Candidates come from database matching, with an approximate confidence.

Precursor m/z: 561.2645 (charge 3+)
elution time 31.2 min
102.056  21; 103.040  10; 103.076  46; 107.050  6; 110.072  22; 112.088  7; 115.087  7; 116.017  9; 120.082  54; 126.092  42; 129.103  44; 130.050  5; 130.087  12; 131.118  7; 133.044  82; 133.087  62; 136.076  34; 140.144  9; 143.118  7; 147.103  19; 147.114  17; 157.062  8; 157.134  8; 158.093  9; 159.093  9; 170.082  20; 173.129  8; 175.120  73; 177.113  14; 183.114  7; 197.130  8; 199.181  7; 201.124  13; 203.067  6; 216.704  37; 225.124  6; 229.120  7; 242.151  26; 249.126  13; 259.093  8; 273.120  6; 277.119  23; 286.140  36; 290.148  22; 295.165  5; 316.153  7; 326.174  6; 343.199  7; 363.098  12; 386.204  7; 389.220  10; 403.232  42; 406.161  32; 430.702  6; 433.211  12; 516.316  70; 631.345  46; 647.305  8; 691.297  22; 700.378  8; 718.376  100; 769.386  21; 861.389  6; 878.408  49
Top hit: AK(+86.00)FEELC(+57.02)SDLIDR - low, 50% or AK(+86.00)FEELC(+57.02)SDLLDR - low, 50%
These differ only by I and L, which have the same mass.
Precursor neutral mass: 1680.772 Da
Fragment annotation (top candidate): 175.12 [y(1)] | 290.15 [y(2)] | 403.23 [y(3)] | 516.32 [y(4)] | 631.35 [y(5)] | 718.38 [y(6)] | 878.41 [y(7)] | 286.14 [b(2)] | 433.21 [b(3)] | 691.30 [b(5)] | 158.09 [y(1)-NH3] | 273.12 [y(2)-NH3] | 386.20 [y(3)-NH3] | 861.39 [y(7)-NH3] | 430.70 [y(7)-H2O^2] | 201.12 [internal DL-CO] | 203.07 [internal SD] | 229.12 [internal DL] | 249.13 [internal FE-CO] | 259.09 [internal EE] | 277.12 [internal FE] | 316.15 [internal SDL] | 363.10 [internal C(+57.02)SD] | 406.16 [internal FEE] | 102.06 [immonium E] | 112.09 [immonium R-NH3] | 120.08 [immonium F] | 133.04 [immonium C(cam)]

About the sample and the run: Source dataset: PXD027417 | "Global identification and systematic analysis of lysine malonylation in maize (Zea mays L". The material is from Zea mays. Urea extraction of leaf protein, TCA precipitation, trypsin digestion, high-pH reversed-phase fractionation, anti-malonyllysine antibody enrichment; EASY-nLC 1000 nanoLC with Q Exactive Plus, data-dependent MS/MS. Experimental condition: strain: Qingnong-11; material: young leaves; time: four-leaf stage; setting: greenhouse, 25 °C; extract: anti-malonyllysine antibody enrichment of tryptic peptides. The protease here was trypsin. Data were collected with HCD fragmentation on Q Exactive Plus.